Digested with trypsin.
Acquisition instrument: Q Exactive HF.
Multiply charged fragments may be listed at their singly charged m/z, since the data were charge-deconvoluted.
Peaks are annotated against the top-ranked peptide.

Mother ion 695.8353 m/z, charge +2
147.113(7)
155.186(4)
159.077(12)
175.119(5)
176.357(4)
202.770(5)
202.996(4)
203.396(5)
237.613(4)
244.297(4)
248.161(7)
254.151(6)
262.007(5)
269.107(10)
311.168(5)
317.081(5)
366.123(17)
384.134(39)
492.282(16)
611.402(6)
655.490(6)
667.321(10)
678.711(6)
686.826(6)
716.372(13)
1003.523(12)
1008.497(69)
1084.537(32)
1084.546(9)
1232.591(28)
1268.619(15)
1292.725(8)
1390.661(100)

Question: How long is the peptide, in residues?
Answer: The peptide is 13 residues long.

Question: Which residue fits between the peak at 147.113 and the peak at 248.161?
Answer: The match is threonine (T): gap 101.048, residue mass 101.048.

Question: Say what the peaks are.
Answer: [(147.113, "y1 +K"), (248.161, "y2 +T"), (492.282, "y4 +PF"), (716.372, "y6 +HS"), (1003.523, "y9 +STV"), (1232.591, "y11 +ND"), (159.077, "b2 +SA"), (686.826, "precursor-18(2+)"), (1390.661, "precursor")]

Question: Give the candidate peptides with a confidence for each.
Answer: SANDSTVHSPFTK
Posterior probability: 0.99

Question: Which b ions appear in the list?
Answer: b2.

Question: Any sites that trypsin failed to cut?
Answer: None present.

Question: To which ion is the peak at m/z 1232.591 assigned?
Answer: The signal at m/z 1232.591 is annotated y11: the last 11 residues (NDSTVHSPFTK), charge 1+.